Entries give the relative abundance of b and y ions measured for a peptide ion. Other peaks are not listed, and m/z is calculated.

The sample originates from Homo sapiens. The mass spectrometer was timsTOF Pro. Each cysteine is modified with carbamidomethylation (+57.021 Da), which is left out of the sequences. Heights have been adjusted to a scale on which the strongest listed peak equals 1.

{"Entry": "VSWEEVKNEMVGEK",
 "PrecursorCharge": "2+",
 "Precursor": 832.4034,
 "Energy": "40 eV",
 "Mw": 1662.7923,
 "ions": {"333.177": [1.00, "y3"], "373.187": [0.31, "b3"], "432.245": [0.57, "y4"], "502.230": [0.54, "b4"], "563.286": [0.31, "y5"], "631.272": [0.59, "b5"], "692.328": [0.35, "y6"], "730.341": [0.49, "b6"], "806.371": [0.38, "y7"], "858.436": [0.13, "b7"], "934.466": [0.51, "y8"], "972.479": [0.31, "b8"], "1033.535": [0.28, "y9"], "1101.521": [0.16, "b9"], "1162.577": [0.37, "y10"], "1232.562": [0.07, "b10"], "1291.620": [0.32, "y11"], "1331.630": [0.29, "b11"], "1477.699": [0.34, "y12"], "1564.731": [0.07, "y13"]}}

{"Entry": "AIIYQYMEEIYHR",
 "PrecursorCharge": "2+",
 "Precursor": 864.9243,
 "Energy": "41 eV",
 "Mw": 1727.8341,
 "ions": {"298.213": [1.00, "b3"], "312.178": [0.49, "y2"], "461.276": [0.49, "b4"], "475.241": [0.11, "y3"], "588.325": [0.38, "y4"], "589.334": [0.69, "b5"], "717.368": [0.48, "y5"], "752.398": [0.11, "b6"], "846.410": [0.41, "y6"], "977.451": [0.21, "y7"], "1140.514": [0.45, "y8"], "1141.523": [0.33, "b9"], "1431.636": [0.30, "y10"], "1544.720": [0.47, "y11"]}}

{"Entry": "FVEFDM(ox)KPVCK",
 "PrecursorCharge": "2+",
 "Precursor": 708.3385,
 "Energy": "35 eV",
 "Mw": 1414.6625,
 "ions": {"247.144": [0.50, "b2"], "307.143": [0.57, "y2"], "376.187": [0.70, "b3"], "406.212": [0.40, "y3"], "503.265": [0.49, "y4"], "523.255": [0.38, "b4"], "631.360": [0.55, "y5"], "778.395": [0.53, "y6"], "785.317": [1.00, "b6"], "893.422": [0.70, "y7"], "1040.490": [0.11, "y8"], "1169.533": [0.32, "y9"]}}

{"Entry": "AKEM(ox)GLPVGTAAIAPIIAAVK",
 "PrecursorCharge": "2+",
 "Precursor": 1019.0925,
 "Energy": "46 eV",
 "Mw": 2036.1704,
 "ions": {"388.255": [0.58, "y4"], "476.217": [0.57, "b4"], "501.340": [0.31, "y5"], "646.323": [1.00, "b6"], "711.476": [0.46, "y7"], "782.513": [0.60, "y8"], "842.444": [0.36, "b8"], "966.635": [0.47, "y10"], "1000.513": [0.32, "b10"], "1138.719": [0.14, "y12"], "1142.587": [0.27, "b12"], "1195.741": [0.49, "y13"], "1294.809": [0.15, "y14"], "1326.709": [0.14, "b14"], "1391.862": [0.62, "y15"]}}

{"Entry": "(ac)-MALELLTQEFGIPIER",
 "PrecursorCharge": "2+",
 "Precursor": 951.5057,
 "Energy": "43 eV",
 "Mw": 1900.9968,
 "ions": {"304.162": [0.17, "y2"], "417.246": [0.14, "y3"], "514.298": [1.00, "y4"], "600.306": [0.09, "b5"], "627.382": [0.13, "y5"], "684.404": [0.14, "y6"], "831.472": [0.13, "y7"], "942.496": [0.06, "b8"], "960.515": [0.11, "y8"], "1071.539": [0.04, "b9"], "1088.573": [0.05, "y9"], "1189.621": [0.19, "y10"], "1302.705": [0.09, "y11"], "1415.789": [0.06, "y12"], "1657.916": [0.13, "y14"]}}

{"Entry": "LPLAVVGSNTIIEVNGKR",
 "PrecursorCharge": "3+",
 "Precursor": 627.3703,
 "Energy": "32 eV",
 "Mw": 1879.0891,
 "ions": {"211.144": [0.22, "b2"], "303.214": [0.09, "y2"], "324.228": [0.25, "b3"], "351.698": [0.35, "y6++"], "360.235": [0.11, "y3"], "395.265": [0.47, "b4"], "474.278": [0.57, "y4"], "494.334": [0.59, "b5"], "572.328": [0.33, "y10++"], "573.347": [0.60, "y5"], "593.402": [0.14, "b6"], "615.844": [0.26, "y11++"], "644.354": [0.38, "y12++"], "650.424": [0.18, "b7"], "693.889": [0.23, "y13++"], "702.389": [0.73, "y6"], "737.456": [0.21, "b8"], "743.423": [0.25, "y14++"], "778.941": [0.21, "y15++"], "815.473": [1.00, "y7"], "835.483": [0.17, "y16++"], "851.499": [0.21, "b9"], "853.496": [0.22, "b17++"], "884.010": [0.20, "y17++"], "928.557": [0.27, "y8"], "952.546": [0.25, "b10"], "1029.605": [0.04, "y9"], "1065.630": [0.28, "b11"], "1143.648": [0.04, "y10"], "1230.680": [0.04, "y11"], "1287.702": [0.11, "y12"], "1386.770": [0.12, "y13"]}}

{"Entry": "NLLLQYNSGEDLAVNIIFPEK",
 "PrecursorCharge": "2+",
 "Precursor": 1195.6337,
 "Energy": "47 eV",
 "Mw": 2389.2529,
 "ions": {"228.134": [0.26, "b2"], "276.155": [0.21, "y2"], "341.218": [0.19, "b3"], "373.208": [1.00, "y3"], "454.302": [0.34, "b4"], "520.277": [0.40, "y4"], "582.361": [0.39, "b5"], "633.361": [0.24, "y5"], "745.424": [0.26, "b6"], "746.445": [0.39, "y6"], "859.467": [0.14, "b7"], "860.488": [0.38, "y7"], "946.499": [0.44, "b8"], "959.556": [0.28, "y8"], "1030.593": [0.35, "y9"], "1143.677": [0.20, "y10"], "1258.704": [0.13, "y11"], "1360.674": [0.05, "b12"], "1444.768": [0.06, "y13"]}}

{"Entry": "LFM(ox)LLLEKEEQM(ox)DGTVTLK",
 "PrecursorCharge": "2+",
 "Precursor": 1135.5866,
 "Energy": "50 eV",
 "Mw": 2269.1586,
 "ions": {"260.197": [0.66, "y2"], "361.245": [0.88, "y3"], "408.195": [0.30, "b3"], "460.313": [0.47, "y4"], "521.279": [0.51, "b4"], "618.382": [0.29, "y6"], "634.363": [0.30, "b5"], "747.447": [0.31, "b6"], "876.490": [0.62, "b7"], "880.444": [0.77, "y8"], "1004.585": [0.45, "b8"], "1008.503": [0.13, "y9"], "1137.546": [0.13, "y10"], "1266.588": [0.16, "y11"], "1394.683": [1.00, "y12"], "1636.810": [0.14, "y14"]}}

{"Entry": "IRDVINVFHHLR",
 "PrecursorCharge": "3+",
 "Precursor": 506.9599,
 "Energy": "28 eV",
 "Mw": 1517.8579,
 "ions": {"213.135": [0.22, "y3++"], "281.664": [0.15, "y4++"], "288.203": [0.33, "y2"], "355.198": [0.37, "y5++"], "385.219": [0.29, "b3"], "404.732": [0.21, "y6++"], "405.745": [0.25, "b7++"], "425.262": [1.00, "y3"], "461.754": [0.30, "y7++"], "484.288": [0.47, "b4"], "547.809": [0.16, "b9++"], "562.321": [0.55, "y4"], "597.372": [0.58, "b5"], "616.338": [0.17, "b10++"], "625.344": [0.20, "y10++"], "672.880": [0.16, "b11++"], "703.394": [0.27, "y11++"], "709.389": [0.25, "y5"], "711.415": [0.66, "b6"], "808.458": [0.10, "y6"], "810.483": [0.25, "b7"], "922.501": [0.15, "y7"], "957.552": [0.11, "b8"], "1094.611": [0.11, "b9"]}}

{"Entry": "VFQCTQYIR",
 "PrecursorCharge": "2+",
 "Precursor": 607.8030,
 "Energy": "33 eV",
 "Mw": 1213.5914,
 "ions": {"288.203": [0.52, "y2"], "375.203": [0.26, "b3"], "451.266": [0.67, "y3"], "535.233": [0.48, "b4"], "579.325": [0.65, "y4"], "636.281": [0.15, "b5"], "680.373": [0.32, "y5"], "840.403": [0.90, "y6"], "927.403": [0.06, "b7"], "968.462": [1.00, "y7"], "1115.530": [0.41, "y8"]}}

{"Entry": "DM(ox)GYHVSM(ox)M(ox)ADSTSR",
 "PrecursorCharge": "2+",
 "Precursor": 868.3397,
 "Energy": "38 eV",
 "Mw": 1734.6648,
 "ions": {"320.091": [0.08, "b3"], "450.231": [0.34, "y4"], "565.258": [0.30, "y5"], "620.213": [0.73, "b5"], "636.295": [0.44, "y6"], "719.282": [1.00, "b6"], "783.330": [0.24, "y7"], "930.366": [0.19, "y8"], "1017.398": [0.42, "y9"], "1116.466": [0.44, "y10"], "1253.525": [0.21, "y11"], "1286.449": [0.19, "b11"], "1473.610": [0.08, "y13"]}}

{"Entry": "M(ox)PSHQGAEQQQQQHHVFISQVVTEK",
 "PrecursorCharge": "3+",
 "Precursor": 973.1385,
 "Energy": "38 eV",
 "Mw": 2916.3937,
 "ions": {"469.186": [0.64, "b4"], "476.271": [1.00, "y4"], "575.340": [0.92, "y5"], "643.859": [0.58, "y11++"], "725.304": [0.89, "b7"], "776.418": [0.88, "y13++"], "1161.085": [0.36, "y20++"]}}

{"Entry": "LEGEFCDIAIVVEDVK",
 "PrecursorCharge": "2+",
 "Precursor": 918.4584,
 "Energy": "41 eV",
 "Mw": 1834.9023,
 "ions": {"243.134": [0.29, "b2"], "246.181": [0.59, "y2"], "300.155": [0.50, "b3"], "361.208": [0.38, "y3"], "429.198": [0.49, "b4"], "490.251": [0.67, "y4"], "576.266": [0.25, "b5"], "589.319": [1.00, "y5"], "688.388": [0.70, "y6"], "736.297": [0.16, "b6"], "801.472": [0.06, "y7"], "851.324": [0.29, "b7"], "872.509": [0.76, "y8"], "964.408": [0.28, "b8"], "985.593": [0.26, "y9"], "1035.445": [0.28, "b9"], "1100.620": [0.40, "y10"], "1148.529": [0.14, "b10"], "1247.598": [0.32, "b11"], "1260.650": [0.17, "y11"], "1407.719": [0.06, "y12"], "1590.736": [0.06, "b14"], "1593.783": [0.19, "y14"]}}